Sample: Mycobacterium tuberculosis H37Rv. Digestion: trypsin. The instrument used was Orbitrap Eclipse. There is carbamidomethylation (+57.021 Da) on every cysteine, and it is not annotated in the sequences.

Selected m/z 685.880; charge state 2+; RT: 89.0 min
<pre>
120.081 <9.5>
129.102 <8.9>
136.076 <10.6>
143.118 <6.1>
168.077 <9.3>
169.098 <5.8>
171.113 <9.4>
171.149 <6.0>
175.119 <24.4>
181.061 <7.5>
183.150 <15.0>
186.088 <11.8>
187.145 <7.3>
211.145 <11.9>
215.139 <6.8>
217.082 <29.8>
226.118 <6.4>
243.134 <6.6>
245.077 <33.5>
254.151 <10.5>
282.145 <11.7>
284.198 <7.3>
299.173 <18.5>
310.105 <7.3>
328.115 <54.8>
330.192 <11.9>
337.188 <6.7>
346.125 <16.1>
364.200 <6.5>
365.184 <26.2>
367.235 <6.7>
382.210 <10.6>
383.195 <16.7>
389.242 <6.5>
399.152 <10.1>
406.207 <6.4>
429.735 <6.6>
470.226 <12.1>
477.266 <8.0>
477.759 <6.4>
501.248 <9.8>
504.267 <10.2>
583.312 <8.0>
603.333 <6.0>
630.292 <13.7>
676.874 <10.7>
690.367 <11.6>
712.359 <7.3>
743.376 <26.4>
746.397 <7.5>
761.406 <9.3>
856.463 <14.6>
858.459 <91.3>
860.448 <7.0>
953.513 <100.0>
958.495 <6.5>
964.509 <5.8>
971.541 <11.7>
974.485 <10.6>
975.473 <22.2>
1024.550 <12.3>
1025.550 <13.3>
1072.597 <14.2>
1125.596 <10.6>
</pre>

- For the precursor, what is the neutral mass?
  1369.745 Da, from (m/z − 1.00728) × 2.

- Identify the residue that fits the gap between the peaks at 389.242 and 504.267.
  Difference 115.025, in line with aspartate (D) (residue mass 115.027).

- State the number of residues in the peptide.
  It has 13 residues.

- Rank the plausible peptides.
  QGLTLPASVDLEK, high

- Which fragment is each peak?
  y(1)-H2O	129.102
internal-GL-CO	143.118
b(2)-H2O	168.077
internal-PA	169.098
internal-GL	171.113
internal-LP-CO	183.150
b(2)	186.088
internal-LT-CO	187.145
internal-LP	211.145
internal-LT	215.139
internal-LE	243.134
b(3)-NH3	282.145
b(3)	299.173
b(4)-H2O	382.210
b(4)-NH3	383.195
y(3)	389.242
y(8)^2	429.735
internal-PASVD	470.226
y(9)-H2O^2	477.266
y(9)-NH3^2	477.759
y(4)	504.267
internal-PASVDL	583.312
y(5)	603.333
parent-H2O^2	676.874
y(6)	690.367
y(7)	761.406
y(8)	858.459
b(10)-H2O	964.509
y(9)	971.541
y(10)	1072.597
Probable co-eluting peptide: DETAPLLEYYR, charge 2, m/z 685.34; its peaks: y(1) 175.119, b(2) 245.077, b(3) 346.125, y(3) 501.248, y(4) 630.292, y(5) 743.376, y(6) 856.463, y(7) 953.513, y(8) 1024.550, y(9) 1125.596